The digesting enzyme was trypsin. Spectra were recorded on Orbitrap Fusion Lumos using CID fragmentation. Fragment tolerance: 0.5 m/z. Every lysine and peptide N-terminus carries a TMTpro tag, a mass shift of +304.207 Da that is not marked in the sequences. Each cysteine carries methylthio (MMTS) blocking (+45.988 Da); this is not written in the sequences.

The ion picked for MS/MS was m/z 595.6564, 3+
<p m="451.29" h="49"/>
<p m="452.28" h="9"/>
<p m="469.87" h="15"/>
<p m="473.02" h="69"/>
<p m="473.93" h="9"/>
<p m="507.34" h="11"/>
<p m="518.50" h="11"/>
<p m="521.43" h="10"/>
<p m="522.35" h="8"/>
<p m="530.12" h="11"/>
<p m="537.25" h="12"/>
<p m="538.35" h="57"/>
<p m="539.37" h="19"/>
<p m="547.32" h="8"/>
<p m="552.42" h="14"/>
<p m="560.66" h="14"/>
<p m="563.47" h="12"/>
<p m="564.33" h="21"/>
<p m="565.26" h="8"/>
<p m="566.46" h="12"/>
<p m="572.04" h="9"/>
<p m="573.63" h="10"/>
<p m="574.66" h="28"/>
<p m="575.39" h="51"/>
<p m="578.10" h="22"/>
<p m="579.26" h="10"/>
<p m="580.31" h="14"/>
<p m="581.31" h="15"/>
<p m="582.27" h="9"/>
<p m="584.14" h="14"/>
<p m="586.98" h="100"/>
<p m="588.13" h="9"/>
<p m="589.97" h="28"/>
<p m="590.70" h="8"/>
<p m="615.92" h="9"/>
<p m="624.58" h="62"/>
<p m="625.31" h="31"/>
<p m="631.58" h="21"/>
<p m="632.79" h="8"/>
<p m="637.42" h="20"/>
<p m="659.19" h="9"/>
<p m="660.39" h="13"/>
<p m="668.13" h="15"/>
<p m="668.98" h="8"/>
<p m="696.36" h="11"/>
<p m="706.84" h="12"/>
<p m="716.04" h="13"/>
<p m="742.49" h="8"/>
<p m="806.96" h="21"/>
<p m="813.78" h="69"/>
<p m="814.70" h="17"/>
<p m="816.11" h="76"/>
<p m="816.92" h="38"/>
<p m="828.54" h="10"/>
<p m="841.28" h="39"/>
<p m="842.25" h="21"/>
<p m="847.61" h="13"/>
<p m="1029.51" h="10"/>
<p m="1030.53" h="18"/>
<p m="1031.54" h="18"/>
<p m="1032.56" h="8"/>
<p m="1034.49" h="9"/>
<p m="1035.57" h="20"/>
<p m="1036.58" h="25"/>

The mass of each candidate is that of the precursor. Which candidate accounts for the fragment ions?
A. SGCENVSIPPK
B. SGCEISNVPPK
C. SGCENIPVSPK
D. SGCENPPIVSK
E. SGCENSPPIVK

D, which is SGCENPPIVSK. The b and y ions that match come to 5 for A, 4 for B, 5 for C, 9 for D and 5 for E.

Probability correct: 99%
Annotated peaks: 451.29 = y1; 452.28 = y1+i; 469.87 = b6^2; 473.02 = y6^2; 518.50 = b7^2; 530.12 = y7^2; 538.35 = y2; 539.37 = y2+i; 624.58 = b9^2; 637.42 = y3; 841.28 = b5; 842.25 = b5+i; 847.61 = y5